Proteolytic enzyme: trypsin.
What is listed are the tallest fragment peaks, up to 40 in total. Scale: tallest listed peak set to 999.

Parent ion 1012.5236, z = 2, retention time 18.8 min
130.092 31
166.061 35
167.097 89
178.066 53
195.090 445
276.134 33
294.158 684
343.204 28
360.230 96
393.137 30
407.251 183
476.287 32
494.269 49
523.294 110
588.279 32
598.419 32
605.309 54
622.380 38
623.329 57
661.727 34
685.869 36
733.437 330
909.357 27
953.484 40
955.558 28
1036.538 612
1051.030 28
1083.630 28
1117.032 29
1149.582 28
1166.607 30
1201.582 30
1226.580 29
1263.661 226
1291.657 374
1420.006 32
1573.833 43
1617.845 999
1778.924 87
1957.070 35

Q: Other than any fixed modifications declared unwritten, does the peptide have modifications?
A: No, none.

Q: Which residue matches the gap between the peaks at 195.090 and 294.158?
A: Gap: 99.068 | Match: valine (V) | Residue mass: 99.068

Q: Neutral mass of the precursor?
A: Neutral mass = 2 × (m/z − 1.00728) = 2023.033 Da.

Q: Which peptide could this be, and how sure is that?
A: GHVISEEQRPGTPLYNVK - firm

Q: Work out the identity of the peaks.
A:
360.230	y3
523.294	y4
733.437	y6
1617.845	y14
195.090	b2
294.158	b3
407.251	b4
494.269	b5
623.329	b6
1036.538	b9
1291.657	b12
1778.924	b16
130.092	y1-NH3
343.204	y3-NH3
605.309	b6-H2O
685.869	b13-H2O^2
167.097	a2
1263.661	a12

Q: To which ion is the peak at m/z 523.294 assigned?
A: Peak m/z 523.294 -> y4: the last 4 residues (YNVK), charge 1+.

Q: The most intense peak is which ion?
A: m/z 1617.845: y14, the last 14 residues (SEEQRPGTPLYNVK), charge 1+.

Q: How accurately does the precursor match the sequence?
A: The calculated m/z equals 1012.5316; accordingly, the error equals -7.9 ppm.